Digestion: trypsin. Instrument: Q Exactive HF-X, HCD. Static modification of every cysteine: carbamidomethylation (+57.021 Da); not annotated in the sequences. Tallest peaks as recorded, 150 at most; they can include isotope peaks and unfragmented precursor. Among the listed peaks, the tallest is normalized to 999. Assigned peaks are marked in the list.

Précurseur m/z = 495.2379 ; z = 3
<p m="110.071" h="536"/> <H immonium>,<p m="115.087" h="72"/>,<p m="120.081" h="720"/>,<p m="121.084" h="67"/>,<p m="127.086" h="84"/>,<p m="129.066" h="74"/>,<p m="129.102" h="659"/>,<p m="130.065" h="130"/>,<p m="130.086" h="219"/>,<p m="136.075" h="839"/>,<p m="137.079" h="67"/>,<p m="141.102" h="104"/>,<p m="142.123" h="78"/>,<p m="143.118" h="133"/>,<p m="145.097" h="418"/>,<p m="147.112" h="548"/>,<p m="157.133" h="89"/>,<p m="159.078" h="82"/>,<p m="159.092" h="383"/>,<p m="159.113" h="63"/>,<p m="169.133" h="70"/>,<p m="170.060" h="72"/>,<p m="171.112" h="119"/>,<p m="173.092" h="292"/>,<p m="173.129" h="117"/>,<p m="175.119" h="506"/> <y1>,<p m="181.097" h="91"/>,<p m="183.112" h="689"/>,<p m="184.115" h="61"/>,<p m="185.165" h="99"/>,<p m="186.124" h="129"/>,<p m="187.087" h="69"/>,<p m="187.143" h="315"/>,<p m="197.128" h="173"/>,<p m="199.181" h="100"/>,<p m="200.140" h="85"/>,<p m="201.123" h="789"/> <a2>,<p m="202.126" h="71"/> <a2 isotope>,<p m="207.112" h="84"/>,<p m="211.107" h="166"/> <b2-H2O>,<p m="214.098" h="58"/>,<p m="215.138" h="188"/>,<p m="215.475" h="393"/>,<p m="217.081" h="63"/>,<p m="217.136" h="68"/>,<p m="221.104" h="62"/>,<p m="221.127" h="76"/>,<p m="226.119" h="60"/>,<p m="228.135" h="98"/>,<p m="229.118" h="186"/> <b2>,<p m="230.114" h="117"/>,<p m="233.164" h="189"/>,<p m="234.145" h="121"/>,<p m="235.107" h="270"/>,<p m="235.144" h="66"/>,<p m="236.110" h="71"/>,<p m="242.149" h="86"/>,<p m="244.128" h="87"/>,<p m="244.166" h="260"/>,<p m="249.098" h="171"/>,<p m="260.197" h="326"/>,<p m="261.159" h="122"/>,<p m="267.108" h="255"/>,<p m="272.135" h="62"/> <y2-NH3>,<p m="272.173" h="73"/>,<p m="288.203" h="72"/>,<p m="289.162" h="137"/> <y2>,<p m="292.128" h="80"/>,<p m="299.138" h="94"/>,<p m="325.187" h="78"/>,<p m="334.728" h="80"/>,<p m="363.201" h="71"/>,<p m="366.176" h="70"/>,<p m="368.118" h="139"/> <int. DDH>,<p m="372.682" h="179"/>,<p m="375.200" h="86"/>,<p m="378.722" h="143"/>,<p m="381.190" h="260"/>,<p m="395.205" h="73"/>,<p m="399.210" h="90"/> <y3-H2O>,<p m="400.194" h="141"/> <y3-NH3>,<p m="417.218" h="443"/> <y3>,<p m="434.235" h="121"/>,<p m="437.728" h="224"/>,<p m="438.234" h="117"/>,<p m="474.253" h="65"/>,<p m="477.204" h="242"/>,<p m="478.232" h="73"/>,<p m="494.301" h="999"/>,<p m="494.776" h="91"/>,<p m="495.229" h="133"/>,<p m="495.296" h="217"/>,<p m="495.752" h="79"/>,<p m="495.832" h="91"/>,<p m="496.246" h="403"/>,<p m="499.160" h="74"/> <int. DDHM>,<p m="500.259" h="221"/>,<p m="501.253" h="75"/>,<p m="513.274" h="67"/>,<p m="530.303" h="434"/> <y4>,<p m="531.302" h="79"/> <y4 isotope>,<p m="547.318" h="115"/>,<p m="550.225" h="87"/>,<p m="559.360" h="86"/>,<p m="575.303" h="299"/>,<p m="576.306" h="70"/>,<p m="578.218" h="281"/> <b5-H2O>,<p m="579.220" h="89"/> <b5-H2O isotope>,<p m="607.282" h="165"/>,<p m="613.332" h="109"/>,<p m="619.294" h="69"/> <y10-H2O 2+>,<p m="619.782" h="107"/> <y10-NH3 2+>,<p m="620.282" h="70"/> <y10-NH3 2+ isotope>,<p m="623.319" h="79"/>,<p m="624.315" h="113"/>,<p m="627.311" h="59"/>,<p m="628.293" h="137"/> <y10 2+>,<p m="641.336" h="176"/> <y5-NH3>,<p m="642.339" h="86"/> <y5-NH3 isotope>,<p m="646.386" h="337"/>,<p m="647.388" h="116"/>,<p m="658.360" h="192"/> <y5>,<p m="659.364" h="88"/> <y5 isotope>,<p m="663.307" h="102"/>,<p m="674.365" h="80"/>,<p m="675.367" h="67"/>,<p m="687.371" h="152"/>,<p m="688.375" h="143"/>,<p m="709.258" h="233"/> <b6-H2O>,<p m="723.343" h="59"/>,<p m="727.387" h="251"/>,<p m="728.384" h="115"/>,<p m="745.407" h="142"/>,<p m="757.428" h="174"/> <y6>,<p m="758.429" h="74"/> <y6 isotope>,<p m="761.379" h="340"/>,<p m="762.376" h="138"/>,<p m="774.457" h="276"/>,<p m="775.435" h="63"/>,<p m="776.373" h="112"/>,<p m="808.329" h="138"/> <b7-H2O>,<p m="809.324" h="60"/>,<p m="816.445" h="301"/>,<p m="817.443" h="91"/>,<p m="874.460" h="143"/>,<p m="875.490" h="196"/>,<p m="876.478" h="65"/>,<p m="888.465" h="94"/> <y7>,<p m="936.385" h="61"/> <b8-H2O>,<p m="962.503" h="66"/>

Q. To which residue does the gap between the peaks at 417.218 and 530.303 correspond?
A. Gap 113.085: leucine or isoleucine (L/I), residue mass 113.084.

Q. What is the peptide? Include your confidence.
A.
  EVDDHMVQIQNR (confident)

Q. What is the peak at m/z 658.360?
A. That peak, m/z 658.360, is y5: the last 5 residues (QIQNR), charge 1+.

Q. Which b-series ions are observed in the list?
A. b2.

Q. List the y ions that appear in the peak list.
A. y1, y2, y3, y4, y5, y6, y7 and y10.